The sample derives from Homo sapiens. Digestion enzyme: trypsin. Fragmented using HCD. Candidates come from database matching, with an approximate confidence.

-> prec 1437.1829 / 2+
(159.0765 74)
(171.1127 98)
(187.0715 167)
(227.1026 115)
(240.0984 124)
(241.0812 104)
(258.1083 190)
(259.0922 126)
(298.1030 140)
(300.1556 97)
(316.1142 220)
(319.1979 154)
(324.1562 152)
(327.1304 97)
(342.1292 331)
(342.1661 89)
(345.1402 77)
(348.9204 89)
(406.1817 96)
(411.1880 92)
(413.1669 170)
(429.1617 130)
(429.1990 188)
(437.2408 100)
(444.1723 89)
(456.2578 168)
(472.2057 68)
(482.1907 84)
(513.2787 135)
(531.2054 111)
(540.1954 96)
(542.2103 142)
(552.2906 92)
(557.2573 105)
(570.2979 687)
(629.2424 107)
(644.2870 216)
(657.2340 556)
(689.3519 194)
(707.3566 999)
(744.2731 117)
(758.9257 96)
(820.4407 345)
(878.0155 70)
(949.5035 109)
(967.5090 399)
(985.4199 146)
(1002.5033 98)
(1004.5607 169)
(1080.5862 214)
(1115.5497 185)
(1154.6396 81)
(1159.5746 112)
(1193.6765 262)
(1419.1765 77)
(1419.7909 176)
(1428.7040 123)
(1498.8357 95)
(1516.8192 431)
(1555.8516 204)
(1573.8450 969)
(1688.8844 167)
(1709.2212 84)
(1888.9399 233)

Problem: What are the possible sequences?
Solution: IGEEQSPEDAEDGPPELLFIHGGHTAK (confident, 99%)

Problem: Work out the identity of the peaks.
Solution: 159.0765 [internal-GE-CO]; 171.1127 [b2]; 187.0715 [internal-GE]; 227.1026 [internal-PE]; 240.0984 [internal-EQ-H2O]; 241.0812 [internal-EE-H2O]; 258.1083 [internal-EQ]; 259.0922 [internal-EE]; 298.1030 [internal-GEE-H2O]; 300.1556 [b3]; 316.1142 [internal-GEE]; 319.1979 [y3]; 324.1562 [internal-PPE]; 327.1304 [internal-EQS-H2O]; 342.1292 [internal-PED]; 345.1402 [internal-EQS]; 411.1880 [b4-H2O]; 413.1669 [internal-PEDA]; 429.1617 [internal-SPED]; 429.1990 [b4]; 437.2408 [internal-PPEL]; 444.1723 [internal-GEEQ]; 456.2578 [y4]; 513.2787 [y5]; 542.2103 [internal-PEDAE]; 552.2906 [y6-H2O]; 557.2573 [b5]; 570.2979 [y6]; 644.2870 [b6]; 657.2340 [internal-PEDAED]; 689.3519 [y7-H2O]; 707.3566 [y7]; 758.9257 [y14²⁺]; 820.4407 [y8]; 949.5035 [y9-H2O]; 967.5090 [y9]; 985.4199 [b9]; 1002.5033 [y19²⁺]; 1080.5862 [y10]; 1115.5497 [y21²⁺]; 1193.6765 [y11]; 1419.7909 [y13]; 1498.8357 [y14-H2O]; 1516.8192 [y14]; 1555.8516 [y15-H2O]; 1573.8450 [y15]; 1688.8844 [y16]; 1888.9399 [y18]